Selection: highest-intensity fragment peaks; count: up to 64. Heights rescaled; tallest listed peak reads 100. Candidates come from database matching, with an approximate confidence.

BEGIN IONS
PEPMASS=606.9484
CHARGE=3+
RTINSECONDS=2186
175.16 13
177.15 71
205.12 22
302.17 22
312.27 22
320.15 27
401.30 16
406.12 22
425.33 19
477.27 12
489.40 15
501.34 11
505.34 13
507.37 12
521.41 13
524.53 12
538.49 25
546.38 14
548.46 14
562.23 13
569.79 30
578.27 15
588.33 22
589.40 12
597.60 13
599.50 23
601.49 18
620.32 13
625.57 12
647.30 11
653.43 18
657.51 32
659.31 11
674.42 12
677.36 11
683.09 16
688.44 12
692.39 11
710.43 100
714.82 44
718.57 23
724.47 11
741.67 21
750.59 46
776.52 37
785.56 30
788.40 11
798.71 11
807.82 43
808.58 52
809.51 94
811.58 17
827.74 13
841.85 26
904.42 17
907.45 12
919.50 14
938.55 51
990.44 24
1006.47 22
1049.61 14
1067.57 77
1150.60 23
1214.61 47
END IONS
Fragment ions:
- y1, 175.16
- a2, 177.15
- b2, 205.12
- b3-H2O, 302.17
- y2, 312.27
- b3, 320.15
- y3, 425.33
- y12³⁺, 477.27
- y4, 538.49
- b10-H2O²⁺, 546.38
- y5, 653.43
- y11²⁺, 657.51
- y6-H2O, 692.39
- y6, 710.43
- y12²⁺, 714.82
- y13²⁺, 750.59
- y14²⁺, 807.82
- y7, 809.51
- y8, 938.55
- y9-H2O, 1049.61
- y9, 1067.57
- y10, 1214.61
Call: GFDADVM[+15.9949]EEVGDLIHR
P(correct): 99%
Mods: oxidation on M7; Formula: C77H119N21O28S; Monoisotopic mass: 1817.8254 Da; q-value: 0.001; Measured neutral mass: 1817.823 Da; Order not fixed by the main ion series: G1-F2

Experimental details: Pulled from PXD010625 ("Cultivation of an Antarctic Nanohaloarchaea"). Experimental condition: run type: fraction series; organism: Candidatus Nanohaloarchaeum antarcticus with Halorubrum lacusprofundi (enrichment co-culture); material: cells (whole cell protein extract); extract: SDS-PAGE gel slice, in-gel trypsin digest; fraction: gel slice below 52 kDa. The proteins were cleaved with trypsin. What were the spectra measured on? Orbitrap Fusion Lumos. Fragment masses are of low resolution, good to about 0.5 m/z.